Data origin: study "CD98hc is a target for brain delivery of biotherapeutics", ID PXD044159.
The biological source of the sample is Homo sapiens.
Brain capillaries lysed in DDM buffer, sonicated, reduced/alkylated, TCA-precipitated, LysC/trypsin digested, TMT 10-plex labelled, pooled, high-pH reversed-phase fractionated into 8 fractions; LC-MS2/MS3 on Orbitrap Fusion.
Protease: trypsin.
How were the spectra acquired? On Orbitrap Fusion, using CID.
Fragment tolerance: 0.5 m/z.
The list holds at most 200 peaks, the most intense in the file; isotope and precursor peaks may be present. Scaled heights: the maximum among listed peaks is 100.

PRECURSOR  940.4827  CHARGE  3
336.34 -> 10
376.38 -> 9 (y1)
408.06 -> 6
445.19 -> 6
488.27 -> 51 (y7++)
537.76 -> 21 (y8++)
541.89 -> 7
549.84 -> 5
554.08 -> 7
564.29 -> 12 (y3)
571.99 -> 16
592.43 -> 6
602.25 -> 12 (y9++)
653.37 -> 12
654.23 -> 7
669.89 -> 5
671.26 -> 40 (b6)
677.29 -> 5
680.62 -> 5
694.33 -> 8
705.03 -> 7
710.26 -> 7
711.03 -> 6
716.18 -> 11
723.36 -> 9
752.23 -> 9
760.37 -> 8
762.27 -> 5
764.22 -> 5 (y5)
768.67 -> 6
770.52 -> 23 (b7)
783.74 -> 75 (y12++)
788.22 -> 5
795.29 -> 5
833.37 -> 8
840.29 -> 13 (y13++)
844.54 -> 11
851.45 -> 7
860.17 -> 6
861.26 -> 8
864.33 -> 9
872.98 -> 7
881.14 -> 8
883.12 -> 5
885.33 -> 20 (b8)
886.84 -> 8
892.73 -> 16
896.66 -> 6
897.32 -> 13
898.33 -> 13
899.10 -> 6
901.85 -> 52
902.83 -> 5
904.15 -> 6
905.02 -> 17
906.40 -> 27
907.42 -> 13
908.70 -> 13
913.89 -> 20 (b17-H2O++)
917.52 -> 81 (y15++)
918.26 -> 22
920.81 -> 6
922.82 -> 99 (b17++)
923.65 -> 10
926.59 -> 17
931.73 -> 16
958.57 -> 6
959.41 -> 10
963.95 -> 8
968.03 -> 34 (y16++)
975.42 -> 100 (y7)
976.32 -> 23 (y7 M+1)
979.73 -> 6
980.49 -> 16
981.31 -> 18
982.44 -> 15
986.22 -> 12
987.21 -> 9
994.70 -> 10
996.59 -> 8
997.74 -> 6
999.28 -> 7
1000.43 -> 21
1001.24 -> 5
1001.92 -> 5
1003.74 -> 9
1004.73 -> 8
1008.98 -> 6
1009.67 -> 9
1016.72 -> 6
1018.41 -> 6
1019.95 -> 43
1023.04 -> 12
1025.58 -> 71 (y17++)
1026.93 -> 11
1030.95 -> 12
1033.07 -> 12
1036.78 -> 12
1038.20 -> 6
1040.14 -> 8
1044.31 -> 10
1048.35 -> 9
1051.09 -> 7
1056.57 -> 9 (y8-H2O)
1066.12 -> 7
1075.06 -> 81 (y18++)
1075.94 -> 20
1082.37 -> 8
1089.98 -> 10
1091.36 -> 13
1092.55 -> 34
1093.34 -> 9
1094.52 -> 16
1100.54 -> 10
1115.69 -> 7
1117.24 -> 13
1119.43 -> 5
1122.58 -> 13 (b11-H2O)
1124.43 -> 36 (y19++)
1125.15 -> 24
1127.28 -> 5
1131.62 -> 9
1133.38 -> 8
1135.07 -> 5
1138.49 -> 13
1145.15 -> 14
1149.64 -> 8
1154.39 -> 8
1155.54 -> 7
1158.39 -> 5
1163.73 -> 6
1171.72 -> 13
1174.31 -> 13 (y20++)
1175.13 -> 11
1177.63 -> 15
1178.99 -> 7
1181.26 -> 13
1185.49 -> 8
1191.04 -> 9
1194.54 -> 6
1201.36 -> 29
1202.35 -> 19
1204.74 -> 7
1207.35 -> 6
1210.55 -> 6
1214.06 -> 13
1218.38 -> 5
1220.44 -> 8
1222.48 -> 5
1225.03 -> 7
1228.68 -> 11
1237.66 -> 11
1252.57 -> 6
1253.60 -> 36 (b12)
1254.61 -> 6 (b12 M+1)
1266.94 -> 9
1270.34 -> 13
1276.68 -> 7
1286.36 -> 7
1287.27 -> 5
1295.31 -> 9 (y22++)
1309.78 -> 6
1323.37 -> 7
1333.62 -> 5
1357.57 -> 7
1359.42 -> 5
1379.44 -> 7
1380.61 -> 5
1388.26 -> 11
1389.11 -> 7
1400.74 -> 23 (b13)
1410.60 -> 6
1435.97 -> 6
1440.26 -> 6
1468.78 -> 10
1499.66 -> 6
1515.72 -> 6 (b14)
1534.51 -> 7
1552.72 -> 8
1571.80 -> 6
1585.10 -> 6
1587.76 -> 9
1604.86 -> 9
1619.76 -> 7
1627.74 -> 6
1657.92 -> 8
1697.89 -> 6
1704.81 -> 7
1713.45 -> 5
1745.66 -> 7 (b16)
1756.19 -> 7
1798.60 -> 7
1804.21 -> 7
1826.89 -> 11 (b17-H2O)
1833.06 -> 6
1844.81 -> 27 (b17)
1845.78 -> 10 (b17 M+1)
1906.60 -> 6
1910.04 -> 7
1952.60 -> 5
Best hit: ETELVVVDTPGIFDTEVPNAETSK[TMT6plex], probability 99%
Modifications: a TMT 6/10/11-plex tag on K24; Calculated mass: 2818.4327 Da; Taxon: Homo sapiens; Measured neutral mass: 2818.426 Da